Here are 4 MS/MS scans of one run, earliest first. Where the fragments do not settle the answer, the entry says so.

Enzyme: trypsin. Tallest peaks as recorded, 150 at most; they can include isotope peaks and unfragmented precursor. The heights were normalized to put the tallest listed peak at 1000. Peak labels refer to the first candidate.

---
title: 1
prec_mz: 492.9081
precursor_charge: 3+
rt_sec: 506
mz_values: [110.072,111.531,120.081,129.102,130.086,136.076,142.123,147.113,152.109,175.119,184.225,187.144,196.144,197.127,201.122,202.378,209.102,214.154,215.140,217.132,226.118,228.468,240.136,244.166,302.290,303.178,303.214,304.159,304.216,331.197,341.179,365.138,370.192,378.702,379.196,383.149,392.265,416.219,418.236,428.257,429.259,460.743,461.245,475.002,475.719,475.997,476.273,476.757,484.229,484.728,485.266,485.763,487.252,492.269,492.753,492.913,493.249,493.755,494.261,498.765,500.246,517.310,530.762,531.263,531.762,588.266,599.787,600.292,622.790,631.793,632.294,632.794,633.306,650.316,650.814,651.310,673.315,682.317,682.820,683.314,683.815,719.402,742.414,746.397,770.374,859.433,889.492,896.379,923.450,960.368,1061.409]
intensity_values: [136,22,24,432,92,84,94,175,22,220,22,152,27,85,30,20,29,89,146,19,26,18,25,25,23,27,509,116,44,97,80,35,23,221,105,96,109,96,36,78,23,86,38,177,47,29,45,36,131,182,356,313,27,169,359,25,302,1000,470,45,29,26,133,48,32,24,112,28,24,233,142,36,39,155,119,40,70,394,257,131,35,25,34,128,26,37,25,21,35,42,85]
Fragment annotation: y(1)+ +R = 175.119 | y(2)+ +K = 303.214 | y(2)++ = 152.109 | y(3)+ +D = 418.236 | y(4)+ +V = 517.310 | y(6)+ +TT = 719.402 | y(8)+ +GM[+15.9949] = 923.450 | y(9)++ +H = 530.762 | y(10)++ +D = 588.266 | y(11)++ +S = 631.793 | y(12)++ +T = 682.317 | b(2)+ +IT = 215.140 | y(9)-CH4SO++ = 498.765 | y(11)-H2O++ = 622.790 | y(12)-CH4SO++ = 650.316 | y(12)-H2O++ = 673.315 | b(2)-H2O+ = 197.127 | a(2)+ = 187.144 | immonium H = 110.072 | y(2)+ isotope = 304.216 | y(9)++ isotope = 531.263 | y(9)++ 2nd isotope = 531.762 | y(11)++ isotope = 632.294 | y(11)++ 2nd isotope = 632.794 | y(12)-CH4SO++ isotope = 650.814 | y(12)-CH4SO++ 2nd isotope = 651.310 | y(12)++ isotope = 682.820
Best candidate: ITSDHGM[+15.9949]TTVDKR (99%)

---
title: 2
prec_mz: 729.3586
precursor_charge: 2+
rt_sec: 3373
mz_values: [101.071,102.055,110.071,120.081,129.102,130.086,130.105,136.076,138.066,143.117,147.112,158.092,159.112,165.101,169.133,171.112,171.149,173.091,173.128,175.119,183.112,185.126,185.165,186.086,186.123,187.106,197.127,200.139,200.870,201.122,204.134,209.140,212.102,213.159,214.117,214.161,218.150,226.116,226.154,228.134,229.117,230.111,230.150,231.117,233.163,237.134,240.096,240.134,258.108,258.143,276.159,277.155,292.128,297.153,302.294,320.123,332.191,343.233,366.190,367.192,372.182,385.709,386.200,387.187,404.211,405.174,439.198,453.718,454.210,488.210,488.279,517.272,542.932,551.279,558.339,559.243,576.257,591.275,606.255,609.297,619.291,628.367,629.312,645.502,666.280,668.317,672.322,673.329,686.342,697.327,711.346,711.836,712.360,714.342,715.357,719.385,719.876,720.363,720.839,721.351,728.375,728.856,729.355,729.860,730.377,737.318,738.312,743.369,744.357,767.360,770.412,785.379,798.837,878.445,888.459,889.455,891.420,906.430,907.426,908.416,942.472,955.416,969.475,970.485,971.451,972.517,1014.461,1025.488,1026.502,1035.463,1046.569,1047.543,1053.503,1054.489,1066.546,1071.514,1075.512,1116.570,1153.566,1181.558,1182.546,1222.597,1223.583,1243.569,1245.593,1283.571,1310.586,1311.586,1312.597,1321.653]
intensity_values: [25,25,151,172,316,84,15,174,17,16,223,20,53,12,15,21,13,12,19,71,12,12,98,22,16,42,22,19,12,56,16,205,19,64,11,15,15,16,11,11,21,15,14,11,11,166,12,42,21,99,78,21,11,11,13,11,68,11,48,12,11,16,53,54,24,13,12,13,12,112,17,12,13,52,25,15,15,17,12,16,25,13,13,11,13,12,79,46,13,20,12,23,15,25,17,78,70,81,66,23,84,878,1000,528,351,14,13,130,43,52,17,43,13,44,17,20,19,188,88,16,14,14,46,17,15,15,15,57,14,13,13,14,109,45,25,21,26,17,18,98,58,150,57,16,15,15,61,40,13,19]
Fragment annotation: y(1)+ +K = 147.112 | y(2)+ +E = 276.159 | y(3)+ +Q = 404.211 | y(4)+ +F = 551.279 | y(5)+ +Y = 714.342 | y(6)+ +A = 785.379 | b(4)+ = 488.210 | b(5)+ +A = 559.243 | b(6)+ +I = 672.322 | b(7)+ +A = 743.369 | b(7)++ = 372.182 | b(8)+ +Y = 906.430 | b(8)++ = 453.718 | b(9)+ +F = 1053.503 | b(10)+ +Q = 1181.558 | b(10)++ = 591.275 | b(11)+ +E = 1310.586 | y(1)-H2O+ = 129.102 | y(1)-NH3+ = 130.086 | y(2)-H2O+ = 258.143 | y(3)-H2O+ = 386.200 | y(3)-NH3+ = 387.187 | y(5)-NH3+ = 697.327 | y(6)-H2O+ = 767.360 | prec++ = 728.856 | int(FQE) = 405.174 | int(YFQ) = 439.198 | immonium Q = 101.071 | immonium E = 102.055 | immonium F = 120.081 | immonium Y = 136.076 | y(1)-H2O+ isotope = 130.105 | b(6)+ isotope = 673.329 | prec++ isotope = 729.355 | prec++ 2nd isotope = 729.860 | b(8)+ isotope = 907.426 | b(11)+ isotope = 1311.586 | b(11)+ 2nd isotope = 1312.597
Best candidate: SREDAIAYFQEK via the M+1 peak (99%)

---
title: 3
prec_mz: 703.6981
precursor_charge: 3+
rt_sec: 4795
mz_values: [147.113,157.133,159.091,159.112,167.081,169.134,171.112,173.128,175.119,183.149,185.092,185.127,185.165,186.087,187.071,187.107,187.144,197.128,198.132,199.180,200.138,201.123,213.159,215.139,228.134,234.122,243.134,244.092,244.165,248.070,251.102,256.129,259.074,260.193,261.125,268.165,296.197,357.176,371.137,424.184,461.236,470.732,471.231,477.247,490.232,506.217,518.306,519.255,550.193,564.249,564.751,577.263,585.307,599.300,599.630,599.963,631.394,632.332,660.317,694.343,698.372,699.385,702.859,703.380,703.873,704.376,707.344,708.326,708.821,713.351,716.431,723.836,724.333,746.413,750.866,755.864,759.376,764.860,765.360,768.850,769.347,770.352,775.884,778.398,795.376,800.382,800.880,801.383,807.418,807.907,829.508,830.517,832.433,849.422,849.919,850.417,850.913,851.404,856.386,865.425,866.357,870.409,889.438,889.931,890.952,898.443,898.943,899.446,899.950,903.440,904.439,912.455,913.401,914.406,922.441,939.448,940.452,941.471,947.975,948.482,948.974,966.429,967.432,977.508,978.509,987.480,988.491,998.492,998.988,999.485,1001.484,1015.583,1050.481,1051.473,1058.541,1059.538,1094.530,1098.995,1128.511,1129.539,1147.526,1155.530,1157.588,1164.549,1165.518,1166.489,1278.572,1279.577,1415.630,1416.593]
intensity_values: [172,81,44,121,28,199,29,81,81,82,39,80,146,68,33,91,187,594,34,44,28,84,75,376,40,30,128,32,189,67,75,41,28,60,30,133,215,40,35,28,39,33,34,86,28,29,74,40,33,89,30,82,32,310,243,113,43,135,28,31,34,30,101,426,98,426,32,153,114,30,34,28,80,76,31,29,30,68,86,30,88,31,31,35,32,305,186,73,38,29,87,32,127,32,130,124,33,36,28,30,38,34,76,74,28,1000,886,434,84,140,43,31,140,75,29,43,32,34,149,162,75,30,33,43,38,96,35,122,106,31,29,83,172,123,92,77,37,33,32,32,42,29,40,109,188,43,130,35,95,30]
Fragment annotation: y(1)+ +K = 147.113 | y(2)+ +L = 260.193 | y(4)+ +GC[+57.0215] = 477.247 | y(6)+ +YE = 769.347 | y(7)+ +S = 856.386 | y(8)+ +G = 913.401 | y(9)+ +H = 1050.481 | y(11)+ +LD = 1278.572 | y(12)+ +H = 1415.630 | y(12)++ = 708.326 | y(13)++ +L = 764.860 | y(14)++ +A = 800.382 | y(15)++ +V = 849.919 | y(16)++ +P = 898.443 | y(16)+++ = 599.300 | y(17)++ +V = 947.975 | y(18)++ +T = 998.492 | b(2)+ +IT = 215.139 | y(13)-H2O++ = 755.864 | y(16)-H2O++ = 889.438 | y(17)-NH3++ = 939.448 | b(2)-H2O+ = 197.128 | b(3)-H2O+ = 296.197 | b(15)-H2O++ = 807.907 | a(2)+ = 187.144 | int(AL-CO) = 157.133 | int(VA) = 171.112 | int(TV-CO) = 173.128 | int(AL) = 185.127 | int(EG) = 187.071 | int(TV) = 201.123 | int(SY) = 251.102 | int(PVA) = 268.165 | int(PVALH) = 518.306 | int(PVALHL) = 631.394 | b(2)-H2O+ isotope = 198.132 | y(16)+++ isotope = 599.630 | y(16)+++ 2nd isotope = 599.963 | y(12)++ isotope = 708.821 | y(13)++ isotope = 765.360 | y(6)+ isotope = 770.352 | y(14)++ isotope = 800.880 | y(14)++ 2nd isotope = 801.383 | y(15)++ isotope = 850.417 | y(15)++ 2nd isotope = 850.913 | y(16)++ isotope = 898.943 | y(16)++ 2nd isotope = 899.446 | y(16)++ 3rd isotope = 899.950 | y(8)+ isotope = 914.406 | y(17)++ isotope = 948.482 | y(18)++ isotope = 998.988 | y(18)++ 2nd isotope = 999.485 | y(11)+ isotope = 1279.577
Best candidate: ITVPVALHLDHGSYEGC[+57.0215]LK (99%)

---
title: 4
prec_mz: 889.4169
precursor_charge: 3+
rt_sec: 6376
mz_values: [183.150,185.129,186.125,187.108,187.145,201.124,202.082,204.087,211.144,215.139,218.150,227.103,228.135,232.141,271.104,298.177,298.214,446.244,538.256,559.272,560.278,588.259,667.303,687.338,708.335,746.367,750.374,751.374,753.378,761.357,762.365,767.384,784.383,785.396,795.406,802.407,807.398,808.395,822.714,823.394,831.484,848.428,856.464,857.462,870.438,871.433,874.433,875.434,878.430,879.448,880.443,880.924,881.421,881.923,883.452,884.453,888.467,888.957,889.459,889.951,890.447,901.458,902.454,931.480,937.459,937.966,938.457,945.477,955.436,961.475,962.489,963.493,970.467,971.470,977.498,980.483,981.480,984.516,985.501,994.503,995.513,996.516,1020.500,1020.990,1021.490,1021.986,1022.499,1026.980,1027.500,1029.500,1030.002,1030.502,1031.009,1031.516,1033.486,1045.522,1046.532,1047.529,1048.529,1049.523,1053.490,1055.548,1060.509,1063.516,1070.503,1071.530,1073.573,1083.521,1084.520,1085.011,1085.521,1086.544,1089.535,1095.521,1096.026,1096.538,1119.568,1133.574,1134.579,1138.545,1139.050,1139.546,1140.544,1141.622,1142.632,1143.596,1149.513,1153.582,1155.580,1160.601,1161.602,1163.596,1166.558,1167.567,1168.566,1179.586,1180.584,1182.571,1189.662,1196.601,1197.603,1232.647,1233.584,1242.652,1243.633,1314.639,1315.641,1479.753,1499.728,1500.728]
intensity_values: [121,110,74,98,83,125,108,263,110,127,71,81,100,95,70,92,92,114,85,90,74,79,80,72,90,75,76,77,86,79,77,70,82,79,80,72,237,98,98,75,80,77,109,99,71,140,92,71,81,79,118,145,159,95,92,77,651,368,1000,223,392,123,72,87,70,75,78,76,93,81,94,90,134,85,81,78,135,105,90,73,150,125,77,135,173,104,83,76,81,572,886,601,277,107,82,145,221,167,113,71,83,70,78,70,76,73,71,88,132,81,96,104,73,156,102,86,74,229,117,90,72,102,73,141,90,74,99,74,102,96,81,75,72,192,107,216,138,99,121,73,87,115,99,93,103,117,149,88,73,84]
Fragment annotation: y(4)+ = 538.256 | y(5)+ +E = 667.303 | y(6)+ +K = 795.406 | y(8)+ +SL = 995.513 | y(10)+ +GD = 1167.567 | y(11)+ +F = 1314.639 | y(13)+ +GQ = 1499.728 | y(13)++ = 750.374 | y(14)++ +N = 807.398 | y(15)++ +F = 880.924 | y(16)++ +L = 937.459 | y(18)++ +PS = 1029.500 | y(20)++ +SM = 1138.545 | b(2)+ +VS = 187.108 | y(8)-H2O+ = 977.498 | y(18)-H2O++ = 1020.500 | y(18)-NH3++ = 1020.990 | b(10)-H2O+ = 1033.486 | y(15)++ isotope = 881.421 | y(15)++ 2nd isotope = 881.923 | y(16)++ isotope = 937.966 | y(8)+ isotope = 996.516 | y(18)-NH3++ isotope = 1021.490 | y(18)-NH3++ 2nd isotope = 1021.986 | y(18)++ isotope = 1030.002 | y(18)++ 2nd isotope = 1030.502 | y(18)++ 3rd isotope = 1031.009 | y(20)++ isotope = 1139.050 | y(20)++ 2nd isotope = 1139.546 | y(10)+ isotope = 1168.566 | y(11)+ isotope = 1315.641 | y(13)+ isotope = 1500.728
Best candidate: VSN[+0.9840]SSMPSLFNGQFGDSLKETFDR via the M+2 peak (40%) / VSNSSMPSLFN[+0.9840]GQFGDSLKETFDR via the M+2 peak (35%) / VSNSSMPSLFNGQFGDSLKETFDR via the M+3 peak (15%)
A deamidated peptide is hard to tell from a heavier isotope of the unmodified one.